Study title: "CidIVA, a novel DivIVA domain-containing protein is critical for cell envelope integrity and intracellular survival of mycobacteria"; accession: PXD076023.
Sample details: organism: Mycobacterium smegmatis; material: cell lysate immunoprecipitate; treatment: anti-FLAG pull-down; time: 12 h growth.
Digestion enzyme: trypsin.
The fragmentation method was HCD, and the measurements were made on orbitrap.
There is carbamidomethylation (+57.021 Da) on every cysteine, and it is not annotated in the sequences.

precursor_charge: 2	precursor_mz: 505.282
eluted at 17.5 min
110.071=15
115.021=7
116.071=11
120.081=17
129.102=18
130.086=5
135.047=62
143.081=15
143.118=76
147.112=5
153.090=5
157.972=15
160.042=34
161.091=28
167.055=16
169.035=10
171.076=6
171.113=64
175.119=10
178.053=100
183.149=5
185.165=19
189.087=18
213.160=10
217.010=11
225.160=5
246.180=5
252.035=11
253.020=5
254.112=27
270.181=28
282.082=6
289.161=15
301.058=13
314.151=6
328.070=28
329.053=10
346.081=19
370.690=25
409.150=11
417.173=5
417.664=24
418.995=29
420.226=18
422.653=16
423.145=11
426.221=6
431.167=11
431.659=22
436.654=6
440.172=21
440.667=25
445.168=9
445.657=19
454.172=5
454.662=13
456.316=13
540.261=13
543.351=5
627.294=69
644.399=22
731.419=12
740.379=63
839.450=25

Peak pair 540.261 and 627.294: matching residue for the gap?
Measured gap 87.033 versus residue mass 87.032: a match to serine (S).

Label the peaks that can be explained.
110.071 Imm-H, 143.118 a2+, 171.113 b2+, 175.119 y1+, 270.181 b3+, 289.161 y3+, 314.151 y6++, 370.690 y7++, 420.226 y8++, 426.221 y4+, 540.261 y5+, 627.294 y6+, 740.379 y7+, 839.450 y8+

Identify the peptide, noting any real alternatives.
* GIVLSNHGGR - 0.99

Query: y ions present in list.
y1, y3, y4, y5, y6, y7 and y8.